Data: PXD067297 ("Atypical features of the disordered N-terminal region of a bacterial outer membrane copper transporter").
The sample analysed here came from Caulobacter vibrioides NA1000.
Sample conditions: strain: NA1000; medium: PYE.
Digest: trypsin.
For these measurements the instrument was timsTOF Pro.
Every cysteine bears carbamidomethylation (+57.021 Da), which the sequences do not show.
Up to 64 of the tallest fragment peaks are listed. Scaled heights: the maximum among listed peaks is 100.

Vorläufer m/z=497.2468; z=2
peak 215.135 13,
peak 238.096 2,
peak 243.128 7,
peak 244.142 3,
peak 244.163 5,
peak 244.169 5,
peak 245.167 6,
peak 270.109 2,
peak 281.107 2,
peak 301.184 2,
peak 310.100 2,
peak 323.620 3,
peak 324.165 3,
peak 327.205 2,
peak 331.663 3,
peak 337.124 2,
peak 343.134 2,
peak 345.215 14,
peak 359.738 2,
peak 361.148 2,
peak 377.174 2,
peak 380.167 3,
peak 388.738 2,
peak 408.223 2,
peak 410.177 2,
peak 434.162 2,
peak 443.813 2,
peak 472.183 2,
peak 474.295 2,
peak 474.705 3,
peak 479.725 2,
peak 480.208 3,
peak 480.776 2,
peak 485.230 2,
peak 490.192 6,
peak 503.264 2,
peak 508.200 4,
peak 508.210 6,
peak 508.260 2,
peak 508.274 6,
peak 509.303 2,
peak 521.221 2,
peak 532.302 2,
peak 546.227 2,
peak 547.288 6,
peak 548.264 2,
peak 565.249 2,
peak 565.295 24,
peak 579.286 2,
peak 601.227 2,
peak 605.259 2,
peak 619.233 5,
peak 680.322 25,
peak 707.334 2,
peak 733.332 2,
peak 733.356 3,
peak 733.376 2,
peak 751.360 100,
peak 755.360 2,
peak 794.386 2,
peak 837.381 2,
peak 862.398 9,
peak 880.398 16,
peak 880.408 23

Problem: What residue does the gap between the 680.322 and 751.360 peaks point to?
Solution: Peak-to-peak difference 71.038; matches alanine (A), residue mass 71.037.

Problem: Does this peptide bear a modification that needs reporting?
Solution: No, nothing to report.

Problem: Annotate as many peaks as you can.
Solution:
244.163: y2
345.215: y3
508.274: y4
565.295: y5
680.322: y6
751.360: y7
880.408: y8
327.205: y3-H2O
547.288: y5-H2O
548.264: y5-NH3
331.663: y6-H2O 2+
733.356: y7-H2O
862.398: y8-H2O
215.135: a2

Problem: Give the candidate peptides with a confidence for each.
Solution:
- LEADGYTPK: firm, 99%

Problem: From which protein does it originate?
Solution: Metal-dependent hydrolase (CCNA_01406, A0A0H3C6G1), residues 220 to 228.

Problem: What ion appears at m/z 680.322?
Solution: m/z 680.322 is labelled y6, which refers to the last 6 residues (DGYTPK), charge 1+.

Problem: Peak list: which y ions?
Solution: y2, y3, y4, y5, y6, y7 and y8.

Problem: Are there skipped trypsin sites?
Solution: Zero missed sites.